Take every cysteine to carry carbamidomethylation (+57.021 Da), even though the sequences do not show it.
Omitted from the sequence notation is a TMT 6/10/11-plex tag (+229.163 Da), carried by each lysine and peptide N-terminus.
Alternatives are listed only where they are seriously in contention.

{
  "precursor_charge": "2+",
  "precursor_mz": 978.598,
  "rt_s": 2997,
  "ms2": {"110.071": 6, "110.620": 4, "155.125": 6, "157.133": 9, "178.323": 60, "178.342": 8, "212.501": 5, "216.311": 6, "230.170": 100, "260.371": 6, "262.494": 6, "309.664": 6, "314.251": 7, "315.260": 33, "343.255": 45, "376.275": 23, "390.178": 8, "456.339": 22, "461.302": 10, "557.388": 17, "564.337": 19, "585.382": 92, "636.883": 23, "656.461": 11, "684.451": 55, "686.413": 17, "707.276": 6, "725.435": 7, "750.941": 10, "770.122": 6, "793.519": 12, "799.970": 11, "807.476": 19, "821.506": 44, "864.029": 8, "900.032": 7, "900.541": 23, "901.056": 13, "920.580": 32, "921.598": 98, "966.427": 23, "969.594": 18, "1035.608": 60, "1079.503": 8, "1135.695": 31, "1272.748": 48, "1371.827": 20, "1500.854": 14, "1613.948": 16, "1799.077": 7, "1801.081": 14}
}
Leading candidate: ILEVHVDKGMK
Estimated probability: 99%
Elemental formula: C80[13C]12H157N18[15N]3O22S; Calculated mass: 1955.1846 Da; Explained intensity: 76%; Bond coverage: 9 of 10; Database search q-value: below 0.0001; Source protein: DnaJ homolog subfamily A member 2 (DNAJA2, O60884); Measured neutral mass: 1955.181 Da
Fragment ions: 376.275: y1+ | 564.337: y3+ | 921.598: y4+ | 1135.695: y6+ | 1272.748: y7+ | 636.883: y7++ | 1371.827: y8+ | 686.413: y8++ | 1500.854: y9+ | 750.941: y9++ | 1613.948: y10+ | 807.476: y10++ | 343.255: b1+ | 456.339: b2+ | 585.382: b3+ | 684.451: b4+ | 821.506: b5+ | 920.580: b6+ | 1035.608: b7+ | 315.260: a1+ | 557.388: a3+ | 656.461: a4+ | 793.519: a5+ | 969.594: parent-H2O++ | 110.071: imm. H | 230.170: tag ion

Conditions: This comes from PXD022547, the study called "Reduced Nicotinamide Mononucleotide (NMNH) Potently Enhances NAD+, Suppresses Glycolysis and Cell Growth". Sample from Homo sapiens. Experimental condition: material: cultured cells. The enzyme used for digestion was trypsin. Instrument used: Orbitrap Fusion Lumos. Fragmentation used: HCD.